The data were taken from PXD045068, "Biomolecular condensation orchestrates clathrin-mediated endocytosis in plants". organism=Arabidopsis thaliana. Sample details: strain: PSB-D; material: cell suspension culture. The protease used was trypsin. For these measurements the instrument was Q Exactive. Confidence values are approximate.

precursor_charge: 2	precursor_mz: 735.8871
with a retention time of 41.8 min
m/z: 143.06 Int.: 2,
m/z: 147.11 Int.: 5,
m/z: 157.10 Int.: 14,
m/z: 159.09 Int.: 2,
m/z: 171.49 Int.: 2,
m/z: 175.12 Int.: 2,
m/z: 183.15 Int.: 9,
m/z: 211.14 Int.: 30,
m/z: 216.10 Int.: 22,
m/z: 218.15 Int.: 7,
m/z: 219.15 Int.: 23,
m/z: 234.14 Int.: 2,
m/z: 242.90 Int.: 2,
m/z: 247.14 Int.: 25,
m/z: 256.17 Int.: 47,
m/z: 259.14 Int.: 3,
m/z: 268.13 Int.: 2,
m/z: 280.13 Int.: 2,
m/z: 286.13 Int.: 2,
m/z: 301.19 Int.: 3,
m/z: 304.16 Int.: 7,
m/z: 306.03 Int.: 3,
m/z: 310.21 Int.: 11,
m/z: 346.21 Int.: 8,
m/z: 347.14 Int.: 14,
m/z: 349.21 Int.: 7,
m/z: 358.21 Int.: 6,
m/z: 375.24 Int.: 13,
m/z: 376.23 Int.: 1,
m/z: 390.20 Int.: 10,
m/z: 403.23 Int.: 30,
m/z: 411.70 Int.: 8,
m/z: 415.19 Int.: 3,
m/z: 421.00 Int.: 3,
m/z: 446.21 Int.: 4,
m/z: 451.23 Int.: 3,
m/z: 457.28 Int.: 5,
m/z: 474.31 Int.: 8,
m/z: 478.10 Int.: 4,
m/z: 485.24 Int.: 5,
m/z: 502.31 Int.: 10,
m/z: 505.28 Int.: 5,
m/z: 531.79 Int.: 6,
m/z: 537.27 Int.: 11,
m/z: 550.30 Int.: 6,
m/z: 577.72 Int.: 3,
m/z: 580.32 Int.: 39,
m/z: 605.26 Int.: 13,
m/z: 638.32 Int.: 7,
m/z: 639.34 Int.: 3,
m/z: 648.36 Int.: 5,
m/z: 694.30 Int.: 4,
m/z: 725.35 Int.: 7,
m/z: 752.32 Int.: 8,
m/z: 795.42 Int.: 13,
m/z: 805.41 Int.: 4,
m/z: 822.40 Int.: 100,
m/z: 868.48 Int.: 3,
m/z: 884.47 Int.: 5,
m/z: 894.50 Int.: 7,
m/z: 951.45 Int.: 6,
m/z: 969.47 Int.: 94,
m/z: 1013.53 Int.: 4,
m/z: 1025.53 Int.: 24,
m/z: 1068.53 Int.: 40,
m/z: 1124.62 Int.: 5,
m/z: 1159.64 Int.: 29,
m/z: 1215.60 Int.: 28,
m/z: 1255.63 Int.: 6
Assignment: GVVFVFPSTFGDAK (very high, 99%)
Monoisotopic mass: 1469.7555 Da | Matched intensity: 60% | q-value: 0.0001 | Precursor neutral mass: 1469.760 Da
Ion assignments: 147.11 -> y1 +K, 218.15 -> y2 +A, 390.20 -> y4 +GD, 537.27 -> y5 +F, 638.32 -> y6 +T, 725.35 -> y7 +S, 822.40 -> y8 +P, 411.70 -> y8^2, 969.47 -> y9 +F, 485.24 -> y9^2, 1068.53 -> y10 +V, 1215.60 -> y11 +F, 157.10 -> b2 +GV, 256.17 -> b3 +V, 403.23 -> b4 +F, 502.31 -> b5 +V, 375.24 -> a4, 474.31 -> a5, 219.15 -> internal-VF-28, 247.14 -> internal-VF, 346.21 -> internal-VVF, 605.26 -> internal-PSTFGD
Another precursor seems to contribute: TNMVMVFGEITTK, charge 2, m/z 735.87; its peaks: 216.10 -> b2, 347.14 -> b3, 349.21 -> y3, 446.21 -> b4, 648.36 -> y6, 795.42 -> y7, 1025.53 -> y9